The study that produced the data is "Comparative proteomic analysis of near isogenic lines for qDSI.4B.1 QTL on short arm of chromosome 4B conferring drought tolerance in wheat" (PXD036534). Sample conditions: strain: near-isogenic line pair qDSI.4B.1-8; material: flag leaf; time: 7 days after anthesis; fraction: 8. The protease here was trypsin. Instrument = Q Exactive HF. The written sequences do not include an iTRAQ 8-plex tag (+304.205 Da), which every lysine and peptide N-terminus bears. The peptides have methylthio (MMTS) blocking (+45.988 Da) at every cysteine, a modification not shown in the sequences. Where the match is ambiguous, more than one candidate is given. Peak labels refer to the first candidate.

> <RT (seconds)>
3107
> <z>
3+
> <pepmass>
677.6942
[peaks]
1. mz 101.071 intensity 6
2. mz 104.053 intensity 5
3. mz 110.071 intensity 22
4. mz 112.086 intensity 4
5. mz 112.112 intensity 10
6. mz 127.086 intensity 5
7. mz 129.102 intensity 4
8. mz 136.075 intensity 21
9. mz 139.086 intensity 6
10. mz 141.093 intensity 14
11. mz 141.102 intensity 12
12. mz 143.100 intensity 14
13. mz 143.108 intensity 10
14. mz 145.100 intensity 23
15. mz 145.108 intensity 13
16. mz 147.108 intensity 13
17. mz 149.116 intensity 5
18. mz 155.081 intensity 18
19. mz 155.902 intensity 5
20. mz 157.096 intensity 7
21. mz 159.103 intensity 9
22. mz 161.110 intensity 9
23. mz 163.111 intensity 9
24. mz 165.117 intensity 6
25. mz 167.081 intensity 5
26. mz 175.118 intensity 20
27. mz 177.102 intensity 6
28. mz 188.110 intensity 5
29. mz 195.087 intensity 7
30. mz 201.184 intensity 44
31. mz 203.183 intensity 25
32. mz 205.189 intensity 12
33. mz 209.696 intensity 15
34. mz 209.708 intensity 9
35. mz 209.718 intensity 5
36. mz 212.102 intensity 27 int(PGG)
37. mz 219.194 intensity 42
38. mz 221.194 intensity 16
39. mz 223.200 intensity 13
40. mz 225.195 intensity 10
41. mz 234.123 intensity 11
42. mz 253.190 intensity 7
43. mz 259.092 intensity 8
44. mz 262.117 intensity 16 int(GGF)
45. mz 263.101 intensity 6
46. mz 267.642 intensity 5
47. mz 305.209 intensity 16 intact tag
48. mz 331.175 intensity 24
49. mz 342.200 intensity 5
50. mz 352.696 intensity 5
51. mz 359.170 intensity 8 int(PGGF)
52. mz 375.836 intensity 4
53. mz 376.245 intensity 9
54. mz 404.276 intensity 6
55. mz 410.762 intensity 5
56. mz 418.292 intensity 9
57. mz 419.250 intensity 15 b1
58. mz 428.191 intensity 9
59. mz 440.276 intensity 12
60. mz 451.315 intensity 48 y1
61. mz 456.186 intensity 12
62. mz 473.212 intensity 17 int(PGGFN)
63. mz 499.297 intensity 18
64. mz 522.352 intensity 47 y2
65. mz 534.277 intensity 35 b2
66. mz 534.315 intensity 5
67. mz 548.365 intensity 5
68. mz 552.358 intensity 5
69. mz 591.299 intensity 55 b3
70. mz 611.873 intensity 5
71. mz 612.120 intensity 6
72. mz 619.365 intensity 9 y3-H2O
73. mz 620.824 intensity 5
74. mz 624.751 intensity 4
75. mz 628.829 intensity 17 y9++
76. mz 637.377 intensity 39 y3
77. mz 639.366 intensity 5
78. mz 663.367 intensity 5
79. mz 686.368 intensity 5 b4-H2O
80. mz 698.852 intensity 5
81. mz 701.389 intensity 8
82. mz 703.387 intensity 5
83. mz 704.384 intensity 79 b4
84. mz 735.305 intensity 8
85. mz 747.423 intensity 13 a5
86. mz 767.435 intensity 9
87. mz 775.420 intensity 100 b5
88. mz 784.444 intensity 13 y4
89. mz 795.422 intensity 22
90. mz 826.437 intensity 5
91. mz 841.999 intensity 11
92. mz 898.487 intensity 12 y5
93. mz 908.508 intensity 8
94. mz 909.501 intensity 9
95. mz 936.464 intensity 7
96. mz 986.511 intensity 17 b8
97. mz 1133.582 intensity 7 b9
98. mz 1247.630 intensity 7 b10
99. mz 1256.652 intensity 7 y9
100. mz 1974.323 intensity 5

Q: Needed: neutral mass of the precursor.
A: Taking the proton mass 1.00728 off the m/z and then multiplying by 3 gives 2030.061 Da.

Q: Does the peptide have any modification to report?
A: None.

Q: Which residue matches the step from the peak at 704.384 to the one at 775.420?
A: The gap comes to 71.036. The residue that fits is alanine (A), residue mass 71.037.

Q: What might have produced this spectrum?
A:
1) NDGLAPGGFNFDAK [99%]

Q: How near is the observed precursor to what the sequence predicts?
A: Since the calculated m/z is 677.6967, the error works out to -3.7 ppm.